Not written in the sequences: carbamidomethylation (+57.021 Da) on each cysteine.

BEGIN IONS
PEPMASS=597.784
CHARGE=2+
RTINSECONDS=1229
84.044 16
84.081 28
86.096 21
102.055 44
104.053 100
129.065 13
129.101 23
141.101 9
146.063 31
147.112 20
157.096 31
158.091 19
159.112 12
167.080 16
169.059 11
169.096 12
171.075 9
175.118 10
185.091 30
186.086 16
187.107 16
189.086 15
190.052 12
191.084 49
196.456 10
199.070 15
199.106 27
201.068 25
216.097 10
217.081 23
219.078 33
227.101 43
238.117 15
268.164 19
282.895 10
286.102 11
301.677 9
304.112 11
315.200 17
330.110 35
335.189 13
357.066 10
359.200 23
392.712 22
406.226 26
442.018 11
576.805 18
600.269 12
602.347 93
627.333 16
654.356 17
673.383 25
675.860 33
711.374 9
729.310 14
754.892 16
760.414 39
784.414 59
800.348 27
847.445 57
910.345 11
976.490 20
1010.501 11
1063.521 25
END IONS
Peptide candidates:
1) MSESSAPVASTK: 99%
PTMs: none
Calculated mass: 1193.5598 Da
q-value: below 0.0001
Precursor neutral mass: 1193.553 Da
Order not fixed by the main ion series: P7-V8, S10-T11
Identified fragments: 104.05 M immonium; 602.35 y6; 847.45 y9; 191.08 a2; 102.06 E immonium; 760.41 y8; 330.11 b3-H2O; 219.08 b2; 84.08 K-NH3 immonium; 406.23 y4; 201.07 b2-H2O; 1063.52 y11; 673.38 y7; 129.10 y1-H2O; 976.49 y10; 147.11 y1; 268.16 int APV; 84.04 E-H2O immonium; 335.19 y3; 286.10 int SES-H2O; 304.11 int SES; 301.68 y6²⁺

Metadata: The sample comes from Sparus aurata. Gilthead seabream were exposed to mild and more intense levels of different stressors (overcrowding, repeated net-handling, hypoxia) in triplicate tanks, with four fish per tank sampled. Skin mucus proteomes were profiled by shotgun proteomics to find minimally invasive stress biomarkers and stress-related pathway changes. Conditions of this sample: material: skin mucus; treatment: hypoxia. Digestion: trypsin. Data were collected on Q Exactive.